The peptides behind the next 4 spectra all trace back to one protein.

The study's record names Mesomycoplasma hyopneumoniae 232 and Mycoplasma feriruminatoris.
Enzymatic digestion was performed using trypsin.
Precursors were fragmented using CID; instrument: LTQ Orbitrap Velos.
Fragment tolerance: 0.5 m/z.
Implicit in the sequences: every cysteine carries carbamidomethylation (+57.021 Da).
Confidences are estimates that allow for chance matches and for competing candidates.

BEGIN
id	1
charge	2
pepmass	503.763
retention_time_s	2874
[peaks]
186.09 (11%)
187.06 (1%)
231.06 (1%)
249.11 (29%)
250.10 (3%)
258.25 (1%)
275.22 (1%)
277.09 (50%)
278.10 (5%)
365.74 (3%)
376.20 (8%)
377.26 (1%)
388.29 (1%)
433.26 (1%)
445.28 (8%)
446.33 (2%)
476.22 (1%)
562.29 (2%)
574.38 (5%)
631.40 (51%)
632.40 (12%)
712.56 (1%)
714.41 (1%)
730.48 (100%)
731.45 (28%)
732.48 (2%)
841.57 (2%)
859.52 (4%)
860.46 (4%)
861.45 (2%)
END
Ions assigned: {"275.22": "y2 +QK", "388.29": "y3 +I", "445.28": "y4 +G", "574.38": "y5 +E", "631.40": "y6 +G", "730.48": "y7 +V", "365.74": "y7 2+", "859.52": "y8 +E", "277.09": "b2 +FE", "376.20": "b3 +V", "433.26": "b4 +G", "562.29": "b5 +E", "860.46": "b8 +GIQ", "714.41": "b7-H2O", "249.11": "a2", "377.26": "b3 M+1", "446.33": "y4 M+1", "632.40": "y6 M+1", "731.45": "y7 M+1", "861.45": "b8 M+1"}
Interpretation: FEVGEGIQK (99%)

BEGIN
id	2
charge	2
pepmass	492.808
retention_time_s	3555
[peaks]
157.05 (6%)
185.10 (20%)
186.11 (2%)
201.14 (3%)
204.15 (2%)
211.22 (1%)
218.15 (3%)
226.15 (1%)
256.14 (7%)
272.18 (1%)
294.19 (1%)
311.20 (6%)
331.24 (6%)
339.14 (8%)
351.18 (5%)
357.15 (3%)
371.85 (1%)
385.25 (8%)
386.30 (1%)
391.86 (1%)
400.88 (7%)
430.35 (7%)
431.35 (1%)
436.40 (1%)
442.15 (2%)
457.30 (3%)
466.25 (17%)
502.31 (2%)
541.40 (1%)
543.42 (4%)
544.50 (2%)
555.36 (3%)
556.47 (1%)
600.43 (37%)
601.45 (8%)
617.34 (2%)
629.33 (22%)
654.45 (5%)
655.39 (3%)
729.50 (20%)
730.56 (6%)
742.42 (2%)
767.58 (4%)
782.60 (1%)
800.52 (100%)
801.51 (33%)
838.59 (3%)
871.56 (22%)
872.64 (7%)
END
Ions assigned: {"218.15": "y2 +AK", "331.24": "y3 +L", "430.35": "y4 +V", "543.42": "y5 +L", "600.43": "y6 +G", "729.50": "y7 +E", "800.52": "y8 +A", "400.88": "y8 2+", "871.56": "y9 +A", "185.10": "b2 +IA", "256.14": "b3 +A", "385.25": "b4 +E", "442.15": "b5 +G", "555.36": "b6 +L", "654.45": "b7 +V", "767.58": "b8 +L", "838.59": "b9 +A", "201.14": "y2-NH3", "357.15": "a4", "386.30": "b4 M+1", "431.35": "y4 M+1", "544.50": "y5 M+1", "601.45": "y6 M+1", "730.56": "y7 M+1", "801.51": "y8 M+1", "872.64": "y9 M+1"}
Interpretation: IAAEGLVLAK (99%)

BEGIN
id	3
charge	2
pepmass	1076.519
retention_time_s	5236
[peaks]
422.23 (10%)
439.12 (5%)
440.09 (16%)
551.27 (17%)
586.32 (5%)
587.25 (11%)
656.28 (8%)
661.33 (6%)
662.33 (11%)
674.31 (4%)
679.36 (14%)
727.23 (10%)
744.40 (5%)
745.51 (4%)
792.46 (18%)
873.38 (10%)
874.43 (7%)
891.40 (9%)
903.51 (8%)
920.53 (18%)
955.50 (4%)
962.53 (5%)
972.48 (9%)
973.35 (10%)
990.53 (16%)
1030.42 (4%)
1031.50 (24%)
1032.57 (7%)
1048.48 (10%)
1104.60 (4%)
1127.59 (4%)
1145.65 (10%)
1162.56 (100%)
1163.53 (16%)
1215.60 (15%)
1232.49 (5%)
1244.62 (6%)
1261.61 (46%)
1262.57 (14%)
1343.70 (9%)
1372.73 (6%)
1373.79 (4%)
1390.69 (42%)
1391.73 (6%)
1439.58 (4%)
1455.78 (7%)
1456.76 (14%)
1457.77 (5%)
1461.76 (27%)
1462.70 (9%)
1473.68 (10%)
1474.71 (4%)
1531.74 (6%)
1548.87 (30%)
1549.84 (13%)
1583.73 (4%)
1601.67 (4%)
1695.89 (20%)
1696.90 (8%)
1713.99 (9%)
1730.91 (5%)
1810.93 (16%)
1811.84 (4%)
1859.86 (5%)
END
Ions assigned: {"422.23": "y3 +FQK", "551.27": "y4 +E", "679.36": "y5 +Q", "792.46": "y6 +I", "920.53": "y7 +Q", "1048.48": "y8 +Q", "1162.56": "y9 +N", "1261.61": "y10 +V", "1390.69": "y11 +E", "1461.76": "y12 +A", "1548.87": "y13 +S", "1695.89": "y14 +F", "1810.93": "y15 +D", "955.50": "y16 2+ +V", "891.40": "b8", "990.53": "b9 +V", "1104.60": "b10 +N", "1232.49": "b11 +Q", "1473.68": "b13 +QI", "1601.67": "b14 +Q", "1730.91": "b15 +E", "661.33": "y5-H2O", "662.33": "y5-NH3", "903.51": "y7-NH3", "1031.50": "y8-NH3", "1145.65": "y9-NH3", "1244.62": "y10-NH3", "1372.73": "y11-H2O", "1531.74": "y13-NH3", "439.12": "b4-H2O", "440.09": "b4-NH3", "586.32": "b5-H2O", "587.25": "b5-NH3", "674.31": "b6-NH3", "744.40": "b7-H2O", "873.38": "b8-H2O", "972.48": "b9-H2O", "1215.60": "b11-NH3", "1343.70": "b12-NH3", "1455.78": "b13-H2O", "1456.76": "b13-NH3", "1583.73": "b14-H2O", "1859.86": "b16-H2O", "962.53": "a9", "1032.57": "y8-NH3 M+1", "1163.53": "y9 M+1", "1262.57": "y10 M+1", "1391.73": "y11 M+1", "1457.77": "b13-NH3 M+1", "1462.70": "y12 M+1", "1474.71": "b13 M+1", "1549.84": "y13 M+1", "1696.90": "y14 M+1", "1811.84": "y15 M+1"}
Interpretation: QNVDFSAEVNQQIQEFQK (99%)

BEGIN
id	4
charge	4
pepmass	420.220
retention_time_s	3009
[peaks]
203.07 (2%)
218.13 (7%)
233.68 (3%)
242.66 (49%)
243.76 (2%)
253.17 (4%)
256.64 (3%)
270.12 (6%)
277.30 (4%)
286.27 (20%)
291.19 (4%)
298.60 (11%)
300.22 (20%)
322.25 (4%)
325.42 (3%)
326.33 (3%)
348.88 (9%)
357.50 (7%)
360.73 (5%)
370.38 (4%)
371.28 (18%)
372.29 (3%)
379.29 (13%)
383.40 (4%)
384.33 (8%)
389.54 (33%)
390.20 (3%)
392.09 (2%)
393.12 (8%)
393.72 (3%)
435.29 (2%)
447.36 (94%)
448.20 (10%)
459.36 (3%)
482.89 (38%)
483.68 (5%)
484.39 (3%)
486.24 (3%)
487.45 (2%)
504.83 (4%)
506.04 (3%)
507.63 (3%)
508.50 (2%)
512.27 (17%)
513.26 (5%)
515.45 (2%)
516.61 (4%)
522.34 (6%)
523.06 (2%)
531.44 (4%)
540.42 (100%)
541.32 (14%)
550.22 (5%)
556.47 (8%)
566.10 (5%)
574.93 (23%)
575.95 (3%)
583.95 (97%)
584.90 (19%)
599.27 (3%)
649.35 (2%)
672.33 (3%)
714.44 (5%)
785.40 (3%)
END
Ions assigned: {"435.29": "y3 +CKK", "550.22": "y4 +D", "649.35": "y5 +V", "447.36": "y7 2+ +PF", "298.60": "y7 3+", "482.89": "y8 2+ +A", "540.42": "y9 2+ +D", "583.95": "y10 2+ +S", "389.54": "y10 3+", "270.12": "b2 +LR", "512.27": "b4 +EI", "599.27": "b5 +S", "300.22": "b5 2+", "714.44": "b6 +D", "785.40": "b7 +A", "393.12": "b7 2+", "574.93": "y10-H2O 2+", "371.28": "a3", "513.26": "b4 M+1"}
Interpretation: LREISDAPFVDCKK (99%)

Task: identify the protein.
Elongation factor Ts (tsf, Q601Z2, Mesomycoplasma hyopneumoniae).

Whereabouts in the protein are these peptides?
LREISDAPFVDCKK (13-26), IAAEGLVLAK (57-66), FEVGEGIQK (276-284), QNVDFSAEVNQQIQEFQK (285-302).

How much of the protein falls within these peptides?
The coverage comes to 51 of 303 residues, or 17%.